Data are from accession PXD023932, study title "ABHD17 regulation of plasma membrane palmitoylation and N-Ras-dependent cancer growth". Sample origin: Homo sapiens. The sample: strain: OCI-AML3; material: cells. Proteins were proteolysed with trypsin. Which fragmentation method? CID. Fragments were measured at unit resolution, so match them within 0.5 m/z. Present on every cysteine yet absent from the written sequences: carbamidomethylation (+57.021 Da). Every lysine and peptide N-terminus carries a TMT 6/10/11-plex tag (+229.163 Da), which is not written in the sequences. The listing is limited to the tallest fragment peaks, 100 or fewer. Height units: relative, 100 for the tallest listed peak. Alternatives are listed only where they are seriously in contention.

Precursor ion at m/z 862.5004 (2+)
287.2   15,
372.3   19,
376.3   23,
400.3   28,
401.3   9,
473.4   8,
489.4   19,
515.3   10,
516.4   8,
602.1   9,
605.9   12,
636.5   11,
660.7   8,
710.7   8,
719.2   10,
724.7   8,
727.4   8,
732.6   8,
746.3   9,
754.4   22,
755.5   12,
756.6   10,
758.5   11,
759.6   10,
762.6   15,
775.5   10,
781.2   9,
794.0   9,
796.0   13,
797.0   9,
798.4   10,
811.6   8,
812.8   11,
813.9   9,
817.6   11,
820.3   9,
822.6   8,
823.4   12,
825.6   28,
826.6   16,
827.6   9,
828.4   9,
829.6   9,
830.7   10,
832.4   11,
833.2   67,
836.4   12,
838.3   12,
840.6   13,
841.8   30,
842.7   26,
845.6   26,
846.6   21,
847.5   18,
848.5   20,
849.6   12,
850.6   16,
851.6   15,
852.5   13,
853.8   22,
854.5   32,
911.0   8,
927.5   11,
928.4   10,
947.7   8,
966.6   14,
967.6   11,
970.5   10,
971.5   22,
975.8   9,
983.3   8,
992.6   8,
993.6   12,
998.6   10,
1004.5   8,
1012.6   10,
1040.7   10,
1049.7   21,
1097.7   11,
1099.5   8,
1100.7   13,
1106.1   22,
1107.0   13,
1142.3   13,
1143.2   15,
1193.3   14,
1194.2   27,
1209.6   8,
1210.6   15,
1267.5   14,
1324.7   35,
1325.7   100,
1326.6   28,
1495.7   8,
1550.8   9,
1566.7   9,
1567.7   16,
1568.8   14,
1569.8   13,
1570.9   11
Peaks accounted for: 1324.7 y(11); 400.3 b(2); 853.8 precursor-H2O++; 754.4 b(5); 372.3 a(2); 1210.6 y(10)-NH3; 287.2 b(1); 966.6 b(7); 836.4 b(6)-NH3; 755.5 b(5) isotope; 967.6 b(7) isotope; 758.5 y(6); 970.5 y(8); 515.3 y(4); 1099.5 y(9)
Best hit: GLPQEVLNENLLR (very high)
PTMs: only the fixed ones; Formula: C73[13C]4H131N20[15N]O23; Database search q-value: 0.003; From protein: Alpha-S1-casein (CSN1S1, P02662); Termini: one end was not made by the enzyme; Order not fixed by the main ion series: P3-Q4, V6-L7, N8-E9, N10-R13